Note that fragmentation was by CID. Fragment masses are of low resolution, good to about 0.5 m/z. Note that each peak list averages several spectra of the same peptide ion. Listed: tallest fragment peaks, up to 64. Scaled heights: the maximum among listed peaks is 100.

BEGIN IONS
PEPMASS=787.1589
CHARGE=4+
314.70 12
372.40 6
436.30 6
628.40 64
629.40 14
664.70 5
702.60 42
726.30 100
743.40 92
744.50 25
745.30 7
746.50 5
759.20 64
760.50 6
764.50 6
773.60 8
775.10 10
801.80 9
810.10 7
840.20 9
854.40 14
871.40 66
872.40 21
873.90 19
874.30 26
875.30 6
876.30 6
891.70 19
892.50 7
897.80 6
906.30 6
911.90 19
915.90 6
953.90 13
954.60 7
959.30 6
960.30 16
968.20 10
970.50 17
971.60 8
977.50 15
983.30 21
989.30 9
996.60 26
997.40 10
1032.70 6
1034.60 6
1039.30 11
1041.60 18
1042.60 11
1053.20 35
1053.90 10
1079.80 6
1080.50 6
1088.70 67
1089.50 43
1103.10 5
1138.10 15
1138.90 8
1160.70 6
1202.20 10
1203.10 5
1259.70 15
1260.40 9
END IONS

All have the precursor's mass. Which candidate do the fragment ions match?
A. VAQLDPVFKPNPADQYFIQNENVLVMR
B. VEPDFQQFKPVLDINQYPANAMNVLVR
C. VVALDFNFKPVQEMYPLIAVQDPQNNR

Option C: VVALDFNFKPVQEMYPLIAVQDPQNNR. How many b and y ions does each candidate match? 6 for A, 4 for B and 22 for C.

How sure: 99%
Peak assignments:
| m/z | ion |
|---|---|
| 628.40 | y5 |
| 314.70 | y5²⁺ |
| 743.40 | y6 |
| 372.40 | y6²⁺ |
| 871.40 | y7 |
| 436.30 | y7²⁺ |
| 970.50 | y8 |
| 1041.60 | y9 |
| 764.50 | y13²⁺ |
| 983.30 | y25³⁺ |
| 1034.60 | b9 |
| 810.10 | b14²⁺ |
| 891.70 | b15²⁺ |
| 996.60 | b17²⁺ |
| 1053.20 | b18²⁺ |
| 1088.70 | b19²⁺ |
| 1138.10 | b20²⁺ |
| 1202.20 | b21²⁺ |
| 1259.70 | b22²⁺ |
| 854.40 | y7-NH3 |
| 1079.80 | b19-H2O²⁺ |
| 629.40 | y5 M+1 |
| 872.40 | y7 M+1 |
| 971.60 | y8 M+1 |
| 1042.60 | y9 M+1 |